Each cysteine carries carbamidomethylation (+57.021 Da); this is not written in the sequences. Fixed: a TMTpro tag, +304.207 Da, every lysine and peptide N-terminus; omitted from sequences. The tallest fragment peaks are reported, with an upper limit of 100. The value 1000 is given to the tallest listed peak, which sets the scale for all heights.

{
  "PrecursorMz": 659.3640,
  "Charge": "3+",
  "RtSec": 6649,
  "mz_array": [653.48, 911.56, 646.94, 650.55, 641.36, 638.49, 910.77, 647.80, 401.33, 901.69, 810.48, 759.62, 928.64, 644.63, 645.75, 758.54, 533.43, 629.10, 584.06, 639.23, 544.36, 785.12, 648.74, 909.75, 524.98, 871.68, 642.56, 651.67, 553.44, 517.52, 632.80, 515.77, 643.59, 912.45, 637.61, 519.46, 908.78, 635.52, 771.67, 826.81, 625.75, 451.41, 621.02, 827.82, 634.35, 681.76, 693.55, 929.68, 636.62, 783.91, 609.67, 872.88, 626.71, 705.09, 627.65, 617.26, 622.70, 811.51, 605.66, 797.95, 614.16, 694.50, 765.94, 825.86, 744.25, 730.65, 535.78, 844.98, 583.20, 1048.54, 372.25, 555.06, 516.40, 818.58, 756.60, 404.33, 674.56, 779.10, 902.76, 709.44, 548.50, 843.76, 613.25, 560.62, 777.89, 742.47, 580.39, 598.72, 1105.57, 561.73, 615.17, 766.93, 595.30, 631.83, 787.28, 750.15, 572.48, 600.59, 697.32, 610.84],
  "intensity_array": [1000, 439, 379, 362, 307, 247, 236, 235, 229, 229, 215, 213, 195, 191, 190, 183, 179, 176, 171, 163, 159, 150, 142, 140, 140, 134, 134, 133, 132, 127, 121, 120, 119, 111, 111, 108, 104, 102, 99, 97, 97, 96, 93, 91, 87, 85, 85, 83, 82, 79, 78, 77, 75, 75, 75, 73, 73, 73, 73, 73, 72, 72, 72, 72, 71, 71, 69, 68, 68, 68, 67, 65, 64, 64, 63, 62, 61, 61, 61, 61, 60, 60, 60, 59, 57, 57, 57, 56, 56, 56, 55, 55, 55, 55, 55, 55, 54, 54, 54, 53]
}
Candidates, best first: {"VLPSGIGHTTNCFLR": "99%"}
Chemical formula: C81[13C]7H143N23[15N]2O24S
Calculated mass: 1975.0634 Da
Explained intensity: 33%
Bonds covered: 12 of 14
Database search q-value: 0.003
From protein: Mitofusin-2 (MFN2, O95140)
Protein's organism: Homo sapiens
Residues the ladder does not order: P3-S4, F13-L14
Ions assigned: b1 404.33, b2 517.52, b8(2+) 533.43, y9(2+) 553.44, b9(2+) 584.06, y4 595.30, b10(2+) 634.35, y11(2+) 638.49, parent-18(3+) 653.48, y5 709.44, b5 758.54, b12(2+) 771.67, y6 810.48, y6+i 811.51, b6 871.68, b14(2+) 901.69, y7 911.56, y7+i 912.45, b7 928.64, b7+i 929.68, y8 1048.54, y9 1105.57

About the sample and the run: The sample material stems from Homo sapiens. Proximity labeling screen to identify signaling partners of the G protein alpha subunit Galphaq in HEK293A cells using TurboID fused to wild-type or constitutively active (Q209L) Galphaq, with a plasma membrane-targeted TurboID-CaaX as a non-specific control, each in triplicate. Biotinylated proteins were captured by streptavidin and quantified by TMT10plex multiplexed LC-MS/MS. Recorded for this sample: strain: HEK293A; material: cells; extract: streptavidin pulldown of biotinylated proteins; multiplexed conditions: Galphaq(Q209L)-TurboID, Galphaq(wild type)-TurboID, TurboID-CaaX control. Enzyme: trypsin. The instrument in this experiment was Orbitrap Fusion; ions were fragmented by CID. Fragment m/z values are accurate only to about 0.5.